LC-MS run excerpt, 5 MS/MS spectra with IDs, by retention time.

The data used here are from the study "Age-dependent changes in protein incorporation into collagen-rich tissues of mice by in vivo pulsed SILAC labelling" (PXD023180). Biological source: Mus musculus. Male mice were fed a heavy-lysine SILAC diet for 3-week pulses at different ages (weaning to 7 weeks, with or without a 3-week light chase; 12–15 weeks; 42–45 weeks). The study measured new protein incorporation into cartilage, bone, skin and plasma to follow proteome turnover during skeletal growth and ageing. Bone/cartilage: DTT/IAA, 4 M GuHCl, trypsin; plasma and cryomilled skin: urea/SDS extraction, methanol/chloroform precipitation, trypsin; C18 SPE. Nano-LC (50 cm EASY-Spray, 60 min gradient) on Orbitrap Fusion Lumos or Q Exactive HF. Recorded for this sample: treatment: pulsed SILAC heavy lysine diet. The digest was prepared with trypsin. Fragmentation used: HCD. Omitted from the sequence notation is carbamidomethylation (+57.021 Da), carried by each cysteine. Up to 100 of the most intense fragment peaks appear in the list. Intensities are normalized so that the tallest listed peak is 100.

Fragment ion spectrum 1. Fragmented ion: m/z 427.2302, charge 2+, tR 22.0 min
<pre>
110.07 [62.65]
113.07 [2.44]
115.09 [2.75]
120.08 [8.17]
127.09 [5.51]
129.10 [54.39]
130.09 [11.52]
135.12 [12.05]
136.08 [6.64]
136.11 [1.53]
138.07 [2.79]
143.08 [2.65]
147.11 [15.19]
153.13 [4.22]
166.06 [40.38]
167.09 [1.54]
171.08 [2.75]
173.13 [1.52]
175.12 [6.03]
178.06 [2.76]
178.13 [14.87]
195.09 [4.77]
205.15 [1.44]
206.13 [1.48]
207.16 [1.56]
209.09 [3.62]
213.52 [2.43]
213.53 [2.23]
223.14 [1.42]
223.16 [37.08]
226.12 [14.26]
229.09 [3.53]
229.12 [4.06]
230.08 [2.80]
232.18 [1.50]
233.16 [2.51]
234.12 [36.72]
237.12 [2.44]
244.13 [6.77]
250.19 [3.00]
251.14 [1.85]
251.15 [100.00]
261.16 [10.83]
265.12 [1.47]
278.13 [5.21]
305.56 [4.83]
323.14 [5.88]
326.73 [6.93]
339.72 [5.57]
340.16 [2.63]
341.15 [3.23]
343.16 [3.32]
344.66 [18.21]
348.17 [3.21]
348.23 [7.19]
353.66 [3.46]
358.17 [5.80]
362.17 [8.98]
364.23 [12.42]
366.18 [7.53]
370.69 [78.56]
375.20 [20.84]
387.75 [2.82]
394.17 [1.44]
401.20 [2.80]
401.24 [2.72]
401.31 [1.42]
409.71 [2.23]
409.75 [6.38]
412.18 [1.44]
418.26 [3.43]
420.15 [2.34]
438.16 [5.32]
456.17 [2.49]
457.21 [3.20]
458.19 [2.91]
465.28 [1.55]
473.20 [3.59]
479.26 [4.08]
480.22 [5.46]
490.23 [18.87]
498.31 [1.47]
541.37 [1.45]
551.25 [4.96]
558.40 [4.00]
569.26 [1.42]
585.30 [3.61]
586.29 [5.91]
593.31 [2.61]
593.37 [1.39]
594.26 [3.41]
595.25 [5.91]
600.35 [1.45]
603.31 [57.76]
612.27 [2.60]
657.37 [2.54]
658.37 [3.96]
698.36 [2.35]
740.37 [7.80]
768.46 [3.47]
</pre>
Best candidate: LHLDNNK, confident
Formula: C36H60N12O12
Theoretical neutral mass: 852.4454 Da
Matched intensity: 62%
Assignments: [(110.07, "immonium H"), (129.10, "y1-H2O"), (130.09, "y1-NH3"), (147.11, "y1"), (223.16, "a2"), (229.09, "internal NN"), (229.12, "internal LD"), (230.08, "internal DN"), (244.13, "y2-NH3"), (251.15, "b2"), (261.16, "y2"), (343.16, "internal LDN"), (358.17, "y3-NH3"), (362.17, "y6-NH3^2+"), (364.23, "b3"), (366.18, "internal HLD"), (370.69, "y6^2+"), (375.20, "y3"), (457.21, "internal LDNN"), (473.20, "y4-NH3"), (479.26, "b4"), (480.22, "internal HLDN"), (490.23, "y4"), (585.30, "y5-H2O"), (586.29, "y5-NH3"), (593.31, "b5"), (603.31, "y5"), (740.37, "y6")]

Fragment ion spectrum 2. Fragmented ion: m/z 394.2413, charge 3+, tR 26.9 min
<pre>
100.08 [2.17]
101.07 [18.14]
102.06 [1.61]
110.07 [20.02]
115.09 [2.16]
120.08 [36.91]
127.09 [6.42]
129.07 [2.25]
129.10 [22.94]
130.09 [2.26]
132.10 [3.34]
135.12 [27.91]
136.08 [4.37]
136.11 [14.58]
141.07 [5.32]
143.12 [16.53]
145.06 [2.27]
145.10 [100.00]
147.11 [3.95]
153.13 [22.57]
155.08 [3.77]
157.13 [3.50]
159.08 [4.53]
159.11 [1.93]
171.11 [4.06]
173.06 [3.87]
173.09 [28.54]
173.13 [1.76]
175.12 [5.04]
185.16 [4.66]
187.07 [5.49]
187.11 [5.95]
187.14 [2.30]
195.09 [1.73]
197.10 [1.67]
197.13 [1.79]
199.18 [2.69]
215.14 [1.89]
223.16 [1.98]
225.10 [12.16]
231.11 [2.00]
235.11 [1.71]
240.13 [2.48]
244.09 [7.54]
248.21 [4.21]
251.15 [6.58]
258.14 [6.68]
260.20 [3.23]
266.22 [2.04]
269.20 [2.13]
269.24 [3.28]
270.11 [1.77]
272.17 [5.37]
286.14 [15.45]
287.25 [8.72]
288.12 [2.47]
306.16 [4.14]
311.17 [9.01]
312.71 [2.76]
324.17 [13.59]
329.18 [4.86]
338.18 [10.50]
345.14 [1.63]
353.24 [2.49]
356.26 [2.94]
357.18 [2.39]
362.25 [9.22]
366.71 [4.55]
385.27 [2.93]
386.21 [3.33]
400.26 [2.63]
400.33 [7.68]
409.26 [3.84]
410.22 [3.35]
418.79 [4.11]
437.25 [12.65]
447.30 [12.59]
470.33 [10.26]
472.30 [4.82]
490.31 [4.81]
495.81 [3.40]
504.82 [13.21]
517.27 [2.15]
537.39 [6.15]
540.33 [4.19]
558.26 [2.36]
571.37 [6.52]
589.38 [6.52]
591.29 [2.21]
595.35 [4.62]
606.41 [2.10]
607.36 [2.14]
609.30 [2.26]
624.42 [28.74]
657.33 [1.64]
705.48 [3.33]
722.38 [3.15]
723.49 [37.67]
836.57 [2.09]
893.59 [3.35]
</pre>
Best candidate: TADGIVSHLK[Label:13C(6)]K[Label:13C(6)], confident
Formula: C39[13C]12H89N15O16
Theoretical neutral mass: 1179.7014 Da
Matched intensity: 68%
Assignments: [(110.07, "immonium H"), (135.12, "y1-H2O"), (136.11, "y1-NH3"), (143.12, "internal GI-CO"), (145.06, "internal DG-CO"), (145.10, "a2"), (153.13, "y1"), (155.08, "b2-H2O"), (159.08, "internal AD-CO"), (159.11, "internal VS-CO"), (171.11, "internal GI"), (173.06, "internal DG"), (173.09, "b2"), (187.07, "internal AD"), (187.11, "internal VS"), (197.10, "internal SH-CO"), (223.16, "internal HL-CO"), (225.10, "internal SH"), (244.09, "internal ADG"), (248.21, "internal LK[Label:13C(6)]"), (251.15, "internal HL"), (269.20, "y4^2+"), (269.24, "y2-H2O"), (270.11, "b3-H2O"), (286.14, "internal DGI"), (287.25, "y2"), (288.12, "b3"), (306.16, "internal VSH-H2O"), (312.71, "y5^2+"), (324.17, "internal VSH"), (338.18, "internal SHL"), (345.14, "b4"), (353.24, "y6-H2O^2+"), (357.18, "internal ADGI"), (362.25, "y6^2+"), (385.27, "internal HLK[Label:13C(6)]"), (400.33, "y3"), (418.79, "y7^2+"), (437.25, "internal IVSH"), (447.30, "y8^2+"), (472.30, "internal SHLK[Label:13C(6)]"), (495.81, "y9-H2O^2+"), (504.82, "y9^2+"), (537.39, "y4"), (540.33, "y10^2+"), (606.41, "y5-H2O"), (624.42, "y5"), (705.48, "y6-H2O"), (723.49, "y6"), (836.57, "y7"), (893.59, "y8")]

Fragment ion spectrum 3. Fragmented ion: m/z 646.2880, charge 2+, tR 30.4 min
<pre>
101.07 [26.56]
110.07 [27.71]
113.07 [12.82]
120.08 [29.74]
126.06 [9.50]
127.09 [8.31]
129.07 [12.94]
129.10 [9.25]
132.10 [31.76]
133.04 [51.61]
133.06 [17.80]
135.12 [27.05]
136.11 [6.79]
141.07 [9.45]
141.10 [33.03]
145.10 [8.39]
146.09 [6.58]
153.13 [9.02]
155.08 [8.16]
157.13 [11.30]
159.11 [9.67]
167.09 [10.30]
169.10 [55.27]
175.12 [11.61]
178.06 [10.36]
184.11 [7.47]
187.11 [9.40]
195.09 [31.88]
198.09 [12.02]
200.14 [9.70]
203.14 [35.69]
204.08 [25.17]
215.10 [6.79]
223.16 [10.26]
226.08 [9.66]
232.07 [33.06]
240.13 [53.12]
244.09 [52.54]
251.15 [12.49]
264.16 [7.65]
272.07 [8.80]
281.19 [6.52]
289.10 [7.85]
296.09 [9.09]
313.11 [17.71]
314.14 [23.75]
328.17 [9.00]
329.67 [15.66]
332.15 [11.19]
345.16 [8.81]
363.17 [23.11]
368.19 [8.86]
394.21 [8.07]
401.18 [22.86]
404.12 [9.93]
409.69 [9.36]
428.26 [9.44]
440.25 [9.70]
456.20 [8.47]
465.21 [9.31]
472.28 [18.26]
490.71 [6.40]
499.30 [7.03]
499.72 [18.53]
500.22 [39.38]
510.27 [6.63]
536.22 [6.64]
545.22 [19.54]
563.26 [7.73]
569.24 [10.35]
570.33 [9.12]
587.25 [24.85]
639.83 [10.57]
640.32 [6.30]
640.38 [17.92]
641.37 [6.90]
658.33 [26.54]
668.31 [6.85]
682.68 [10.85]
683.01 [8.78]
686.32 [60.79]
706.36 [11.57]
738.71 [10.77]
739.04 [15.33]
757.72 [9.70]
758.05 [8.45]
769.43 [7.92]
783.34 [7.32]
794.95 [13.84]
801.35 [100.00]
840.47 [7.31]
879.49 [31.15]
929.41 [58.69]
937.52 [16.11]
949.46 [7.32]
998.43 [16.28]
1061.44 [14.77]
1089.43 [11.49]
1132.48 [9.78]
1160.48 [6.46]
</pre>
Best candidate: GNRGDSVDQCAL, confident
Formula: C49H82N18O21S
Theoretical neutral mass: 1290.5623 Da
Matched intensity: 38%
Assignments: [(101.07, "immonium Q"), (132.10, "y1"), (133.04, "immonium C(cam)"), (203.14, "y2"), (328.17, "b3"), (345.16, "y3-H2O"), (363.17, "y3"), (401.18, "b8^2+"), (404.12, "internal DQC"), (456.20, "b9-H2O^2+"), (465.21, "b9^2+"), (500.22, "b5"), (536.22, "b10-H2O^2+"), (545.22, "b10^2+"), (569.24, "b6-H2O"), (587.25, "b6"), (658.33, "a7"), (668.31, "b7-H2O"), (686.32, "b7"), (783.34, "b8-H2O"), (801.35, "b8"), (929.41, "b9"), (1061.44, "a10"), (1089.43, "b10"), (1132.48, "a11"), (1160.48, "b11")]

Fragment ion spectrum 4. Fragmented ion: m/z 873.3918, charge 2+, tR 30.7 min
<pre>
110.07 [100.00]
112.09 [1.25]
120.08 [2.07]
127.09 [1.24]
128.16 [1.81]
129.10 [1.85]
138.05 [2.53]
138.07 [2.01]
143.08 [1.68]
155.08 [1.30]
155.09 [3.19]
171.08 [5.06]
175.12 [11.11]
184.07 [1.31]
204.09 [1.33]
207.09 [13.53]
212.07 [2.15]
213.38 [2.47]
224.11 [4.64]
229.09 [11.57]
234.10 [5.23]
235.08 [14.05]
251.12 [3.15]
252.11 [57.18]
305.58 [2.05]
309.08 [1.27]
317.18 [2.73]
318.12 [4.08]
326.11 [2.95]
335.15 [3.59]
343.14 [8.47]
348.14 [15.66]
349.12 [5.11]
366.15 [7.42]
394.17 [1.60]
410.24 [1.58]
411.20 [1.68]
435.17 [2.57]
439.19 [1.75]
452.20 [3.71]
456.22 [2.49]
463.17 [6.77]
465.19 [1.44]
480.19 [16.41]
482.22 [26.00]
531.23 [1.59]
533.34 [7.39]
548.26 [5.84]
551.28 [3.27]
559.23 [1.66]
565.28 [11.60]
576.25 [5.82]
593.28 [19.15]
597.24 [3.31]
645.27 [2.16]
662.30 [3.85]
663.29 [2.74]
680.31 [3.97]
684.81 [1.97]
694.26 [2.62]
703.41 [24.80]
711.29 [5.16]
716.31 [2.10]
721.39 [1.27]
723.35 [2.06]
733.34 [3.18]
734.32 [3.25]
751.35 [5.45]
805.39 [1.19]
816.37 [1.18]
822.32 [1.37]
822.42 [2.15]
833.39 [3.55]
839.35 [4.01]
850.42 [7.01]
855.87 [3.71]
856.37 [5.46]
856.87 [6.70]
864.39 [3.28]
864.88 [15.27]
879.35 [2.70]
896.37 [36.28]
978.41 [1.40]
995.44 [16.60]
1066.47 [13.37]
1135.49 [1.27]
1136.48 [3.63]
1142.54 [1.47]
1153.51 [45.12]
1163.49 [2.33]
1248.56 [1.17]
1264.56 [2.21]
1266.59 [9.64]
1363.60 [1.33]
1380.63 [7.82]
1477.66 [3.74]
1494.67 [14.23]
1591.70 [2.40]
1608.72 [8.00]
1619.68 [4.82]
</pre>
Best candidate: HNNNISAVGQNDFCR, confident
Formula: C70H108N26O25S
Theoretical neutral mass: 1744.7700 Da
Matched intensity: 80%
Assignments: [(110.07, "immonium H"), (112.09, "immonium R-NH3"), (120.08, "immonium F"), (175.12, "y1"), (224.11, "a2"), (229.09, "internal NN"), (234.10, "b2-H2O"), (235.08, "b2-NH3"), (252.11, "b2"), (318.12, "y2-NH3"), (335.15, "y2"), (343.14, "internal NNN"), (348.14, "b3-H2O"), (349.12, "b3-NH3"), (366.15, "b3"), (452.20, "a4"), (456.22, "internal NNNI"), (463.17, "b4-NH3"), (465.19, "y3-NH3"), (480.19, "b4"), (482.22, "y3"), (565.28, "a5"), (576.25, "b5-NH3"), (593.28, "b5"), (597.24, "y4"), (662.30, "b6-H2O"), (663.29, "b6-NH3"), (680.31, "b6"), (694.26, "y5-NH3"), (711.29, "y5"), (723.35, "a7"), (733.34, "b7-H2O"), (734.32, "b7-NH3"), (751.35, "b7"), (822.32, "y6-NH3"), (822.42, "a8"), (833.39, "b8-NH3"), (839.35, "y6"), (850.42, "b8"), (864.39, "p-H2O^2+"), (864.88, "p-NH3^2+"), (879.35, "y7-NH3"), (896.37, "y7"), (978.41, "y8-NH3"), (995.44, "y8"), (1066.47, "y9"), (1135.49, "y10-H2O"), (1136.48, "y10-NH3"), (1153.51, "y10"), (1264.56, "b12"), (1266.59, "y11"), (1363.60, "y12-NH3"), (1380.63, "y12"), (1477.66, "y13-NH3"), (1494.67, "y13"), (1591.70, "y14-NH3"), (1608.72, "y14")]

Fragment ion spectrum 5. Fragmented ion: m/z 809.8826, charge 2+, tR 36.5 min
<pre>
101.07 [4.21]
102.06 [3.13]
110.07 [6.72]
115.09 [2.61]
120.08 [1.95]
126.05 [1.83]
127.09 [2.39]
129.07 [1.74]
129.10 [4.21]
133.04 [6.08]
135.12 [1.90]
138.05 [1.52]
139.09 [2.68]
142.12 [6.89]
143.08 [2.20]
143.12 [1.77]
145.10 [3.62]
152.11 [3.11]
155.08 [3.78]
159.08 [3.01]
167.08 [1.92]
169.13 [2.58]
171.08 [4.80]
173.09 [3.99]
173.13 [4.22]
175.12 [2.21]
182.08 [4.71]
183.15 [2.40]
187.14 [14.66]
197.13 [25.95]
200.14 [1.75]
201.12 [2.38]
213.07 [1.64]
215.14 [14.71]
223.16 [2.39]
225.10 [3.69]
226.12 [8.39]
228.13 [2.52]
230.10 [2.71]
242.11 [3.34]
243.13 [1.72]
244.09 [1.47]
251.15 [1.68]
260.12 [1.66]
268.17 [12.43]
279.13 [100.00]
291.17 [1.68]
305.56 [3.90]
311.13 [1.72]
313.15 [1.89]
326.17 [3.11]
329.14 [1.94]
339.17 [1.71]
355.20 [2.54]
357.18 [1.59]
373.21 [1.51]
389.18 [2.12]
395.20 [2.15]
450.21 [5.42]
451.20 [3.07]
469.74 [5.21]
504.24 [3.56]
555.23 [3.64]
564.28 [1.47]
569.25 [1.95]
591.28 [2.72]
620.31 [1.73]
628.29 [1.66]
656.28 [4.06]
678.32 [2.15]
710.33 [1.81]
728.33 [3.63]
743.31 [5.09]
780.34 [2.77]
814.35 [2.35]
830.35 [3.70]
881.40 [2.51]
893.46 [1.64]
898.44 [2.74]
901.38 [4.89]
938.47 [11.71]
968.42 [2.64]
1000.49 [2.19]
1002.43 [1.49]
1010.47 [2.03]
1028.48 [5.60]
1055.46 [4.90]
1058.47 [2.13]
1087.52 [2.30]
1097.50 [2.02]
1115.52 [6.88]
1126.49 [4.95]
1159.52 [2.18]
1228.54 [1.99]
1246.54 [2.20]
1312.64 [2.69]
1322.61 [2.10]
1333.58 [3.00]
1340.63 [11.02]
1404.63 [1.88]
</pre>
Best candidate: LTASSTCGLHSPQPY, confident
Formula: C69H107N19O24S
Theoretical neutral mass: 1617.7457 Da
Matched intensity: 66%
Assignments: [(101.07, "immonium Q"), (110.07, "immonium H"), (133.04, "immonium C(cam)"), (145.10, "internal TA-CO"), (155.08, "internal TA-H2O"), (159.08, "internal AS"), (173.09, "internal TA"), (182.08, "y1"), (187.14, "a2"), (197.13, "b2-H2O"), (215.14, "b2"), (223.16, "internal LH-CO"), (225.10, "internal HS"), (226.12, "internal PQ"), (242.11, "internal TAS-H2O"), (251.15, "internal LH"), (260.12, "internal TAS"), (268.17, "b3-H2O"), (279.13, "y2"), (313.15, "internal SPQ"), (355.20, "b4-H2O"), (373.21, "b4"), (389.18, "y3-H2O"), (395.20, "internal GLHS"), (450.21, "internal HSPQ"), (504.24, "y4"), (591.28, "y5"), (710.33, "y6-H2O"), (728.33, "y6"), (898.44, "y8"), (1000.49, "a10"), (1010.47, "b10-H2O"), (1028.48, "b10"), (1058.47, "y9"), (1087.52, "a11"), (1097.50, "b11-H2O"), (1115.52, "b11"), (1159.52, "y10"), (1228.54, "y11-H2O"), (1246.54, "y11"), (1312.64, "a13"), (1322.61, "b13-H2O"), (1333.58, "y12"), (1340.63, "b13"), (1404.63, "y13")]